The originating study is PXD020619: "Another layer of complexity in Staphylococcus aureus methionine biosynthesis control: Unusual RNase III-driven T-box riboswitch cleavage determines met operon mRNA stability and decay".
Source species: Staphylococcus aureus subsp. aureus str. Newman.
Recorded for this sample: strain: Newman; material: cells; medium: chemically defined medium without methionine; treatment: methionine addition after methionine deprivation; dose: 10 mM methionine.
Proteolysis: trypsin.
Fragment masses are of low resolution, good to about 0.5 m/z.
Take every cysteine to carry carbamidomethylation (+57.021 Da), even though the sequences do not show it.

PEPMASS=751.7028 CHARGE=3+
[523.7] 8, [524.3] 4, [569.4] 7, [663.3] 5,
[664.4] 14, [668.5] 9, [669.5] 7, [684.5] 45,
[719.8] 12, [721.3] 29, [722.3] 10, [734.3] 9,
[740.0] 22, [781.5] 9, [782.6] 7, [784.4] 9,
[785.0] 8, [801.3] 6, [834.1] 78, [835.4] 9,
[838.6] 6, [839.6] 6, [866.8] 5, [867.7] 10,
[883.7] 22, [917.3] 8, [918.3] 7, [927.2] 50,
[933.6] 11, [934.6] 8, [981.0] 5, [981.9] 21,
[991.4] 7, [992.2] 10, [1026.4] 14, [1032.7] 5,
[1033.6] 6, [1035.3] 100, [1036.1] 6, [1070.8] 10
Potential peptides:
1. LASESVVENMFTPVHDDNLK[Label:13C(6)15N(2)] [99%]
Formula: C91[13C]6H153N23[15N]2O34S; Precursor mass error: -0.4 ppm; Intensity explained: 56%; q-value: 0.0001; Source protein: Conserved virulence factor B (cvfB, Q99U93)
Fragment matches:
[523.7] 8 [unassigned], [524.3] 4 [unassigned], [569.4] 7 [b6-H2O], [663.3] 5 [unassigned],
[664.4] 14 [unassigned], [668.5] 9 [b7-H2O], [669.5] 7 [unassigned], [684.5] 45 [y18-H2O^3],
[719.8] 12 [y12^2], [721.3] 29 [unassigned], [722.3] 10 [unassigned], [734.3] 9 [unassigned],
[740.0] 22 [unassigned], [781.5] 9 [unassigned], [782.6] 7 [unassigned], [784.4] 9 [y13^2],
[785.0] 8 [unassigned], [801.3] 6 [unassigned], [834.1] 78 [y14^2], [835.4] 9 [unassigned],
[838.6] 6 [unassigned], [839.6] 6 [unassigned], [866.8] 5 [unassigned], [867.7] 10 [unassigned],
[883.7] 22 [y15^2], [917.3] 8 [unassigned], [918.3] 7 [unassigned], [927.2] 50 [y16^2],
[933.6] 11 [unassigned], [934.6] 8 [unassigned], [981.0] 5 [unassigned], [981.9] 21 [unassigned],
[991.4] 7 [y17^2], [992.2] 10 [unassigned], [1026.4] 14 [unassigned], [1032.7] 5 [unassigned],
[1033.6] 6 [unassigned], [1035.3] 100 [y18^2], [1036.1] 6 [unassigned], [1070.8] 10 [y19^2]